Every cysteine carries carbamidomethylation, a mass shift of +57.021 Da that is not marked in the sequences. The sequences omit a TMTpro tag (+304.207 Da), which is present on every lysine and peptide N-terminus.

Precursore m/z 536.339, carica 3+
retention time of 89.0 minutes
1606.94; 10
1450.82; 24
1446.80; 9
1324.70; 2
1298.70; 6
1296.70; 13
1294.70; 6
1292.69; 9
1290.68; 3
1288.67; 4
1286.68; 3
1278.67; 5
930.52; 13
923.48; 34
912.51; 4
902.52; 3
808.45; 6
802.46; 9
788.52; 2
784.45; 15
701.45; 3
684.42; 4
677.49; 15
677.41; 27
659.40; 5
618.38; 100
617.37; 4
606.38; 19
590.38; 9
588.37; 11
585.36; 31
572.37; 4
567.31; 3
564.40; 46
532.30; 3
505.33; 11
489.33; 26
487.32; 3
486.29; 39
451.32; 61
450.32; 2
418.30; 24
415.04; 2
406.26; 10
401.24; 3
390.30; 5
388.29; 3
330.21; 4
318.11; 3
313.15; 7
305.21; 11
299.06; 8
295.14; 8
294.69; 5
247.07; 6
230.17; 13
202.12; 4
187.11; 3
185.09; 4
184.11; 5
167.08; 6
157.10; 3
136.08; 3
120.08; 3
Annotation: y1 +K = 451.32; y2 +L = 564.40; y3 +L = 677.49; b1 +L = 418.30; b2 +A = 489.33; b3 +E = 618.38; b5 +PS = 802.46; b6 +Q = 930.52; y4-NH3 = 788.52; b5-H2O = 784.45; b6-H2O = 912.51; a1 = 390.30; a3 = 590.38; a6 = 902.52; internal-PS-CO = 157.10; internal-PS-H2O = 167.08; internal-PS = 185.09; internal-PSQ-H2O = 295.14; internal-PSQ = 313.15; tag ion = 305.21
Leading candidate: LAEPSQLLK - almost certain
Calculated monoisotopic mass: 1605.9951 Da
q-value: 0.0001
Measured neutral mass: 1605.995 Da

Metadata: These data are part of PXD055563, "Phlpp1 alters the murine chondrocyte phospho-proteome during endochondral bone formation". The sample comes from Mus musculus. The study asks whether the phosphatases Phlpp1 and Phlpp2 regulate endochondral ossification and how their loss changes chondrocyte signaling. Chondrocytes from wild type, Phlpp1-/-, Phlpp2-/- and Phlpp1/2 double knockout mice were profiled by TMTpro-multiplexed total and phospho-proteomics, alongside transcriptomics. Conditions of this sample: material: chondrocytes; extract: total protein (unenriched); fraction: 12. Proteolysis: trypsin. The instrument was Orbitrap Fusion Lumos.